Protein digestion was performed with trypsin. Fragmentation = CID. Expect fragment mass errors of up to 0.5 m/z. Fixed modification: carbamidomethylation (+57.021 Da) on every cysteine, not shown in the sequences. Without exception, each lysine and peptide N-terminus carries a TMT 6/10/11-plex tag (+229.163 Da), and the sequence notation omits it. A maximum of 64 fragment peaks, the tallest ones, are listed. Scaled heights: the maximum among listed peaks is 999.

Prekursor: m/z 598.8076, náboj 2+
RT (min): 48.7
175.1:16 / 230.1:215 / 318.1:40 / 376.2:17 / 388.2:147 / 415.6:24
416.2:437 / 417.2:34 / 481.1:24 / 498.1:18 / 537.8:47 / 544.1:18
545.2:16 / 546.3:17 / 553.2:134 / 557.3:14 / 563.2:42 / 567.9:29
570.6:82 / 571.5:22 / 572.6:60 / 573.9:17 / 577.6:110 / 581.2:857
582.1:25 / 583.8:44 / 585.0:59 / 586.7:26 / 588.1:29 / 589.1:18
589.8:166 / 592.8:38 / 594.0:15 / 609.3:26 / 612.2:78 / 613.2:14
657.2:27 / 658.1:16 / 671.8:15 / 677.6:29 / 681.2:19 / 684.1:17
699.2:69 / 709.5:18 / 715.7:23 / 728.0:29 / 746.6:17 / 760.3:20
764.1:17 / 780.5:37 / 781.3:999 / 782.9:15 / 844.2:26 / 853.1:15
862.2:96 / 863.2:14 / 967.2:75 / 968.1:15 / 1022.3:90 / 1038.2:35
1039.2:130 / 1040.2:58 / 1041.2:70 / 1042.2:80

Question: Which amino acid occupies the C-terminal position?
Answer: Arginine (R).

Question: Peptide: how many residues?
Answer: 7 residues in total.

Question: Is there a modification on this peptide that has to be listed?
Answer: None.

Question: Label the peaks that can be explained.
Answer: 585.0 -> y4, 781.3 -> y6 +PV, 416.2 -> b1 +W, 612.2 -> b3 +PV, 699.2 -> b4 +S, 862.2 -> b5 +Y, 1022.3 -> b6 +C, 481.1 -> y3-NH3, 844.2 -> b5-H2O, 388.2 -> a1, 589.8 -> p-H2O++, 417.2 -> b1 M+1, 613.2 -> b3 M+1, 863.2 -> b5 M+1

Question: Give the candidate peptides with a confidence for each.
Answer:
1. WPVSYCR (confidence 0.99)

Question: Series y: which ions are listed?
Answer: y4 and y6.

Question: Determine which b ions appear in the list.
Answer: b1, b3, b4, b5 and b6.